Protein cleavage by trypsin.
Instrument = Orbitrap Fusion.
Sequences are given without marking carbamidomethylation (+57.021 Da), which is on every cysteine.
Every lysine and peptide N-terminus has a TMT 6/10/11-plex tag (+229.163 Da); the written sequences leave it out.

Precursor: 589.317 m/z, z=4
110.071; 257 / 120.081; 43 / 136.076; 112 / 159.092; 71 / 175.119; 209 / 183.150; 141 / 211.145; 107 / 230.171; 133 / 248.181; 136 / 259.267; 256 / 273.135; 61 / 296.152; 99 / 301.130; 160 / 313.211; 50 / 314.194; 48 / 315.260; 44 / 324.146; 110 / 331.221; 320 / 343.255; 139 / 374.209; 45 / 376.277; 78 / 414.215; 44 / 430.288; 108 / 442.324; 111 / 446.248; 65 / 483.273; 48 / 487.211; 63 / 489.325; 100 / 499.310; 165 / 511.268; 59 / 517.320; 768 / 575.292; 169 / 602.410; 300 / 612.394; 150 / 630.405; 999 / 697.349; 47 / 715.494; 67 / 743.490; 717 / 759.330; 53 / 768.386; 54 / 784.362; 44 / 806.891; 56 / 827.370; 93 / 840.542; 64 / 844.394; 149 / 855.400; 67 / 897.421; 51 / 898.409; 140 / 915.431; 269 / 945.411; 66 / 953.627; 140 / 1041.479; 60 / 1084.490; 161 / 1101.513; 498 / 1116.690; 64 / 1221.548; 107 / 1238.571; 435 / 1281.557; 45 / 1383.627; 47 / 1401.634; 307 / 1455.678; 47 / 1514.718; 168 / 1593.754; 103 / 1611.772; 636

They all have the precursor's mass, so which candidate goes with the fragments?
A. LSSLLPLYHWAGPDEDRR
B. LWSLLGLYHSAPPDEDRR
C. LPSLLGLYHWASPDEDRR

A, that is, LSSLLPLYHWAGPDEDRR.

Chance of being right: 99%
Peaks accounted for:
110.071 imm(H)
136.076 imm(Y)
159.092 imm(W)
175.119 y1
183.150 int. LP-CO
211.145 int. LP
230.171 cleaved tag
273.135 int. YH-CO
296.152 int. HW-CO
301.130 int. YH
313.211 y2-H2O
314.194 y2-NH3
315.260 a1
324.146 int. HW
331.221 y2
343.255 b1
374.209 int. PLY
414.215 int. LYH
430.288 b2
446.248 y3
487.211 int. YHW
489.325 a3
499.310 b3-H2O
511.268 int. PLYH
517.320 b3
575.292 y4
602.410 a4
612.394 b4-H2O
630.405 b4
697.349 int. PLYHW
715.494 a5
743.490 b5
768.386 int. PLYHWA
827.370 y7-NH3
840.542 b6
844.394 y7
897.421 y8-H2O
898.409 y8-NH3
915.431 y8
953.627 b7
1084.490 y9-NH3
1101.513 y9
1116.690 b8
1221.548 y10-NH3
1238.571 y10
1383.627 y11-H2O
1401.634 y11
1514.718 y12
1593.754 y13-H2O
1611.772 y13